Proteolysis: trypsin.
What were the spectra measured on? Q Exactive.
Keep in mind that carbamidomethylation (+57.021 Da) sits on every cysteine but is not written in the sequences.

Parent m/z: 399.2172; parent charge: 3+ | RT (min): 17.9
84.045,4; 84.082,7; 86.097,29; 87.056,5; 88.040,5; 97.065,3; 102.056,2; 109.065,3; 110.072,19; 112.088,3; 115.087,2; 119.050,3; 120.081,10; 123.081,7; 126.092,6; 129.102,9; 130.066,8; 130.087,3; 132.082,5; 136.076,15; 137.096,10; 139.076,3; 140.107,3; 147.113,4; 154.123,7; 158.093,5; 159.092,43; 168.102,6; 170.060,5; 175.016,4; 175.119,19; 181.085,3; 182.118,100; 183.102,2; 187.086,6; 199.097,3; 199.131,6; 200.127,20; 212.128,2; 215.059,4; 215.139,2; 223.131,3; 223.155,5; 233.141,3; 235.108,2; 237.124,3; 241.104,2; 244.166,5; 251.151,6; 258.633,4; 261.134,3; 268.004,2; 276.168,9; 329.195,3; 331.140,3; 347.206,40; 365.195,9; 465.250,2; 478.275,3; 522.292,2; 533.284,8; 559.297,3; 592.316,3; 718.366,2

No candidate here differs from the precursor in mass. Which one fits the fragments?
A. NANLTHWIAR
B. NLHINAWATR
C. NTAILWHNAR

B, that is, NLHINAWATR. b and y ions matched to peaks: 1 for A, 9 for B and 1 for C.

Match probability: 99%
Fragment matches: y1 175.119, y2 276.168, y3 347.206, y4 533.284, y6 718.366, b3 365.195, b3(2+) 183.102, b4 478.275, b5 592.316, y1-NH3 158.093, y3-H2O 329.195, y4-NH3(2+) 258.633, a1 87.056, Imm-L/I 86.097, Imm-H 110.072, Imm-R-NH3 112.088, Imm-W 159.092